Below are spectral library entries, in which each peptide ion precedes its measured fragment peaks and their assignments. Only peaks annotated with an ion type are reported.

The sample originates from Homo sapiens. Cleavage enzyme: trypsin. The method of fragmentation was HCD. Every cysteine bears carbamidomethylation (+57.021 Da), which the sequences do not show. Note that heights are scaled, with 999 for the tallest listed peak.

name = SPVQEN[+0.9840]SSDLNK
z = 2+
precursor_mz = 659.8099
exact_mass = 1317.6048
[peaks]
<mz>129.103</mz><i>886</i> [y1-H2O]
<mz>130.087</mz><i>191</i> [y1-NH3]
<mz>147.113</mz><i>450</i> [y1]
<mz>157.098</mz><i>999</i> [a2]
<mz>169.134</mz><i>416</i> [int(PV-CO)]
<mz>185.092</mz><i>978</i> [b2]
<mz>197.129</mz><i>227</i> [int(PV)]
<mz>228.135</mz><i>231</i> [int(VQ)]
<mz>244.130</mz><i>203</i> [y2-NH3]
<mz>258.109</mz><i>266</i> [int(QE)]
<mz>261.156</mz><i>609</i> [y2]
<mz>266.151</mz><i>286</i> [b3-H2O]
<mz>284.161</mz><i>508</i> [b3]
<mz>325.188</mz><i>209</i> [int(PVQ)]
<mz>373.136</mz><i>181</i> [int(QEN[+0.9840])]
<mz>374.240</mz><i>445</i> [y3]
<mz>412.220</mz><i>258</i> [b4]
<mz>576.300</mz><i>214</i> [y5]
<mz>616.296</mz><i>169</i> [y11^2]
<mz>663.332</mz><i>454</i> [y6]
<mz>778.359</mz><i>662</i> [y7]
<mz>907.402</mz><i>638</i> [y8]
<mz>945.377</mz><i>164</i> [b9]
<mz>1017.451</mz><i>234</i> [y9-H2O]
<mz>1018.434</mz><i>619</i> [y9-NH3]
<mz>1035.460</mz><i>430</i> [y9]
How sure: very high, 99%

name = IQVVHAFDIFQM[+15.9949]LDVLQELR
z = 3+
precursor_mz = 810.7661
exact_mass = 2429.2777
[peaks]
<mz>120.081</mz><i>400</i> [immonium F]
<mz>175.119</mz><i>332</i> [y1]
<mz>225.124</mz><i>35</i> [b2-NH3]
<mz>233.132</mz><i>86</i> [int(M[+15.9949]L-CO)]
<mz>242.150</mz><i>250</i> [b2]
<mz>261.127</mz><i>92</i> [int(M[+15.9949]L)]
<mz>276.134</mz><i>280</i> [int(FQ)]
<mz>288.203</mz><i>506</i> [y2]
<mz>341.217</mz><i>81</i> [b3]
<mz>376.154</mz><i>109</i> [int(M[+15.9949]LD)]
<mz>417.247</mz><i>363</i> [y3]
<mz>423.169</mz><i>55</i> [int(FQM[+15.9949])]
<mz>471.199</mz><i>41</i> [int(HAFD)]
<mz>504.213</mz><i>88</i> [int(QM[+15.9949]LD)]
<mz>545.305</mz><i>767</i> [y4]
<mz>577.349</mz><i>35</i> [b5]
<mz>648.383</mz><i>103</i> [b6]
<mz>658.389</mz><i>858</i> [y5]
<mz>723.366</mz><i>37</i> [b12^2]
<mz>757.458</mz><i>466</i> [y6]
<mz>795.456</mz><i>115</i> [b7]
<mz>872.484</mz><i>999</i> [y7]
<mz>910.478</mz><i>329</i> [b8]
<mz>985.570</mz><i>509</i> [y8]
<mz>1023.565</mz><i>545</i> [b9]
<mz>1132.612</mz><i>226</i> [y9]
<mz>1170.621</mz><i>216</i> [b10]
<mz>1243.637</mz><i>55</i> [y10-NH3]
<mz>1298.687</mz><i>96</i> [b11]
How sure: very high, 99%

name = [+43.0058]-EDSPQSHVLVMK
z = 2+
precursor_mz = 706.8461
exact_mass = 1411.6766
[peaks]
<mz>110.071</mz><i>197</i> [immonium H]
<mz>129.102</mz><i>713</i> [y1-H2O]
<mz>130.086</mz><i>610</i> [y1-NH3]
<mz>145.061</mz><i>326</i> [a1]
<mz>147.113</mz><i>923</i> [y1]
<mz>173.056</mz><i>741</i> [b1]
<mz>226.119</mz><i>442</i> [int(PQ)]
<mz>278.153</mz><i>999</i> [y2]
<mz>288.082</mz><i>770</i> [b2]
<mz>377.221</mz><i>351</i> [y3]
<mz>490.305</mz><i>296</i> [y4]
<mz>519.792</mz><i>890</i> [y9^2]
<mz>549.278</mz><i>283</i> [int(PQSHV)]
<mz>563.307</mz><i>326</i> [y10^2]
<mz>589.374</mz><i>188</i> [y5]
<mz>662.360</mz><i>297</i> [int(PQSHVL)]
<mz>726.433</mz><i>217</i> [y6]
<mz>813.465</mz><i>457</i> [y7]
<mz>824.319</mz><i>200</i> [b7]
<mz>923.386</mz><i>266</i> [b8]
<mz>941.519</mz><i>183</i> [y8]
<mz>1036.468</mz><i>353</i> [b9]
<mz>1038.576</mz><i>717</i> [y9]
<mz>1135.535</mz><i>170</i> [b10]
How sure: very high, 99%